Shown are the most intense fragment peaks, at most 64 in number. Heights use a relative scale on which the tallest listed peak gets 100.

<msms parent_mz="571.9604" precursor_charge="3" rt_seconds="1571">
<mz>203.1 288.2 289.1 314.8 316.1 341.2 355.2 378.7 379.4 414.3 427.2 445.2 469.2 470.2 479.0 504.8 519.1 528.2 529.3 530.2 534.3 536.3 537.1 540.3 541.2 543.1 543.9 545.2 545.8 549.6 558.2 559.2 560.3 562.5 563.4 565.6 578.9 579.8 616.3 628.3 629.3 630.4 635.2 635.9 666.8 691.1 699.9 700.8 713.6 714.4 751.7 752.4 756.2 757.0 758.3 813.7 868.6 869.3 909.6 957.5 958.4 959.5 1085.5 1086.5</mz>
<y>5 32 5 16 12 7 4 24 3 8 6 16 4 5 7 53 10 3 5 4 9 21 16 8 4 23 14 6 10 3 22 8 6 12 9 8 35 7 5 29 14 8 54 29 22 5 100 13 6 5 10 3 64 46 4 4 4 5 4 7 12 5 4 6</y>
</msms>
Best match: SDIEIAQ(+0.98)EAKPQDIR
Match probability: 95%
Mods: deamidation on Q7
Formula: C72H120N20O28
Mass error: +0.7 ppm
Source protein: Formate--tetrahydrofolate ligase (fhs, A0AAC9QSG9)
Neutral mass: 1712.859 Da
Order not shown by the fragments: S1-D2, Q7-E8, P11-D13, I14-R15
Peaks accounted for:
203.1 b2
288.2 y2
314.8 y5(2+)
316.1 b3
378.7 y6(2+)
414.3 y7(2+)
427.2 b4-H2O
445.2 b4
504.8 y13(3+)
534.3 y9-H2O(2+)
540.3 b5-H2O
541.2 b5-H2O iso1
543.1 y14(3+) or y9(2+)
558.2 b5
559.2 b5 iso1
578.9 y10(2+)
628.3 y5
635.2 y11(2+)
699.9 y12(2+)
756.2 y13(2+) or y6
869.3 b8-H2O
958.4 b9
959.5 b9 iso1
1085.5 y9
1086.5 b10

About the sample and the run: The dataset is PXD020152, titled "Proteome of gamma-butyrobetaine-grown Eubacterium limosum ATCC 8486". Derived from Eubacterium limosum. Proteome of Eubacterium limosum grown on gamma-butyrobetaine to identify enzymes for its demethylation. Four biological replicate cultures were analyzed; comparison to lactate-grown cells comes from earlier datasets. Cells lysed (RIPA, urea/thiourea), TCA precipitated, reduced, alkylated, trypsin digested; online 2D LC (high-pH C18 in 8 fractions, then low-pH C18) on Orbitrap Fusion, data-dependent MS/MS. Recorded for this sample: strain: ATCC 8486; genome: CP019962.1; material: cells; treatment: gamma-butyrobetaine as growth substrate; dose: 50 mM; medium: defined anaerobic low salt medium. The digest was prepared with trypsin. Spectrometer: Orbitrap Fusion. Fragment m/z values are accurate only to about 0.5.